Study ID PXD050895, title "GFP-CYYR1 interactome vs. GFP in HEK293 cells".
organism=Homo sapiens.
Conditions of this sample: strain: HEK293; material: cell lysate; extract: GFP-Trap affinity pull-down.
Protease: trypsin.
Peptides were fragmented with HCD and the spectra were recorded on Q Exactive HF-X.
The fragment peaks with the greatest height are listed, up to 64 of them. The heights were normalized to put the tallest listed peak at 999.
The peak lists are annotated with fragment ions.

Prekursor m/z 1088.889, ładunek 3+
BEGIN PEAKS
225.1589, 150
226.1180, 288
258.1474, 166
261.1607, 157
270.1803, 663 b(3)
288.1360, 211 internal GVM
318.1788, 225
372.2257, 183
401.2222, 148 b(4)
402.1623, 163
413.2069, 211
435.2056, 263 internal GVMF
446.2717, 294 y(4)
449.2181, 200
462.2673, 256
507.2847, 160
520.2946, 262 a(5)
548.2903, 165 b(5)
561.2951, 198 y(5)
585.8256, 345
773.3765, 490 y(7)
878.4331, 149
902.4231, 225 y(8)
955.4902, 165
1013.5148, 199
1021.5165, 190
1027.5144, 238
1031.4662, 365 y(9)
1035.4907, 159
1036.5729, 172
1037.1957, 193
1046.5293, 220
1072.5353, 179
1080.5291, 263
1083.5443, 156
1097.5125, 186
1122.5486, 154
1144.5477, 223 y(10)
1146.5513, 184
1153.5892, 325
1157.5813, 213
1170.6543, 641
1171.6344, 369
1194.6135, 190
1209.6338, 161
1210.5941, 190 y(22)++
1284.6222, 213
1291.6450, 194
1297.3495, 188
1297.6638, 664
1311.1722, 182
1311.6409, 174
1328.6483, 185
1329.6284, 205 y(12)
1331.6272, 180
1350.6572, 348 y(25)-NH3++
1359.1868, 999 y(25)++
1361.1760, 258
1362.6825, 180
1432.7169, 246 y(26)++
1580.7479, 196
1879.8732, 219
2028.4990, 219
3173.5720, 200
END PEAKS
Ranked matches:
1. LGVMFPSLDTLVLANNHLNAIEEPDDSLAR [90%]
Explained intensity: 34% | Bonds covered: 11 of 29 | Residues whose order the peaks leave open: L1-V3, P6-L8, D9-L18, N19-A20, P24-D25, S27-R30